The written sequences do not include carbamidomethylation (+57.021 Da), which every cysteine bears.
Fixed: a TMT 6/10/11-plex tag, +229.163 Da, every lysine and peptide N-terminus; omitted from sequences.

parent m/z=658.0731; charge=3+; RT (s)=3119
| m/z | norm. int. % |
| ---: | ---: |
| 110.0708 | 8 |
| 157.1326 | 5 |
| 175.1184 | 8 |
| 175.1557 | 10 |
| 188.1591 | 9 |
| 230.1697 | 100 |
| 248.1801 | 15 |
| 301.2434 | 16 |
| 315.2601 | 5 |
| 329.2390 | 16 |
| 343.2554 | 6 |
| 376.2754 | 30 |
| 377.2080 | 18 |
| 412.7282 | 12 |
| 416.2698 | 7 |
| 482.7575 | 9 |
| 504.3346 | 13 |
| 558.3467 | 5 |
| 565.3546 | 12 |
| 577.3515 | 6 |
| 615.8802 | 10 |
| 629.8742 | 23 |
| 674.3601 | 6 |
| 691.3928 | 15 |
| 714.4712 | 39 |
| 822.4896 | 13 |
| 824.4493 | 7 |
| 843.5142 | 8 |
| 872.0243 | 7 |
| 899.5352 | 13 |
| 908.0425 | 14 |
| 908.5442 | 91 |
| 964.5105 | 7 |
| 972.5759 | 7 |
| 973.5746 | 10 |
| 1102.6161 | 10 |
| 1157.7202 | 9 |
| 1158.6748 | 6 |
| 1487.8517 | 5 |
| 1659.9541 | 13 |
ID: VSQDLKEPLQK
P(correct): 99%
Precursor mass error: +0.1 ppm | Share of listed intensity explained: 44% | Cleavages seen: 6 of 10 | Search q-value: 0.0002 | Observed mass: 1971.197 Da | Order taken from the database: Q3-K6, P8-L9
Fragment matches: 230.1697 intact tag, 714.4712 y4, 376.2754 y1, 629.8742 b7++, 301.2434 a1, 329.2390 b1, 504.3346 y2, 822.4896 y10++, 565.3546 b6++, 843.5142 y5, 416.2698 b2

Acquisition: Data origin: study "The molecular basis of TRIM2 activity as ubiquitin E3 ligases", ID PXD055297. The study's record names Homo sapiens and Mus musculus. Digested with trypsin. Which fragmentation method? HCD.